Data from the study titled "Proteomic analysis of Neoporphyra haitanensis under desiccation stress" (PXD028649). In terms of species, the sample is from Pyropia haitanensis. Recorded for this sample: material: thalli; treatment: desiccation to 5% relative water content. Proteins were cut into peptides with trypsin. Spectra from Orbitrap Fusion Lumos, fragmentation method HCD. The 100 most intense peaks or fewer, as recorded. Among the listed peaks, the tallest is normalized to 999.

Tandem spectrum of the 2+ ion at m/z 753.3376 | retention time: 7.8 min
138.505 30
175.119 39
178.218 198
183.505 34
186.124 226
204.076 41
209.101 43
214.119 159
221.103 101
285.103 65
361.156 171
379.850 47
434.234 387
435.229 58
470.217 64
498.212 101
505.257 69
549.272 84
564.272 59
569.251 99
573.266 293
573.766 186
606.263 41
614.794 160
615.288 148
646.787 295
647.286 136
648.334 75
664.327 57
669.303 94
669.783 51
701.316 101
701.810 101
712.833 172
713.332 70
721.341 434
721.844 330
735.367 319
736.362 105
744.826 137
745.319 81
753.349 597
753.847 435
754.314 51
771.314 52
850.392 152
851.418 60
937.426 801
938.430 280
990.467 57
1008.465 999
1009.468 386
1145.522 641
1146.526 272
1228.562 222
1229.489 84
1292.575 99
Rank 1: NVM[+15.9949]HASDSVDSATR
ID confidence: confident, 99%
Next best: nothing close
Molecular formula: C58H96N20O25S | Monoisotopic mass: 1504.6576 Da | Cleavages seen: 10 of 13 | Observed mass: 1504.661 Da
Matched peaks: 1008.465 is y_10, 937.426 is y_9, 1145.522 is y_11, 721.341 is prec-CH4SO²⁺, 434.234 is y_4, 1009.468 is y_10 isotope, 721.844 is prec-CH4SO²⁺ isotope, 735.367 is y_7, 646.787 is y_12²⁺, 573.266 is y_11²⁺, 938.430 is y_9 isotope, 1146.526 is y_11 isotope, 186.124 is a_2, 1228.562 is y_12-CH4SO, 573.766 is y_11²⁺ isotope, 361.156 is b_3, 214.119 is b_2, 850.392 is y_8, 744.826 is prec-NH3²⁺, 647.286 is y_12²⁺ isotope, 498.212 is b_4, 569.251 is b_5, 1292.575 is y_12, 549.272 is y_5, 648.334 is y_6, 505.257 is b_5-CH4SO, 285.103 is int M[+15.9949]H, 470.217 is a_4, 990.467 is y_10-H2O, 771.314 is b_7, 175.119 is y_1